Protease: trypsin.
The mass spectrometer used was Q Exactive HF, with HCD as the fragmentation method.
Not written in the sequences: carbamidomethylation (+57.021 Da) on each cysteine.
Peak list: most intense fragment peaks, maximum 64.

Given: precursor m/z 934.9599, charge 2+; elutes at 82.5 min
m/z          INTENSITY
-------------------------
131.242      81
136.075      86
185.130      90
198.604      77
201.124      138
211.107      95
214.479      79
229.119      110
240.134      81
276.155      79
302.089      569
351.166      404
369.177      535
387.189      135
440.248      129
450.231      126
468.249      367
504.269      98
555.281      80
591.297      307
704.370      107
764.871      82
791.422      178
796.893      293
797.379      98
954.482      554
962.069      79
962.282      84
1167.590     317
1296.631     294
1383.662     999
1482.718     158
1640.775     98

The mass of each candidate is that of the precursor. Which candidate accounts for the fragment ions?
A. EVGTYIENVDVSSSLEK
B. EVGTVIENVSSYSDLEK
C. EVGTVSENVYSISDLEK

Answer: C
Totals of matched b and y ions: 5 for A, 8 for B and 13 for C.

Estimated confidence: very high, 99%
Annotation:
mz,ion
276.155,y2
504.269,y4
591.297,y5
704.370,y6
791.422,y7
954.482,y8
1167.590,y10
1296.631,y11
1383.662,y12
1482.718,y13
1640.775,y15
229.119,b2
387.189,b4
211.107,b2-18
369.177,b4-18
468.249,b5-18
555.281,b6-18
201.124,a2
136.075,Y immonium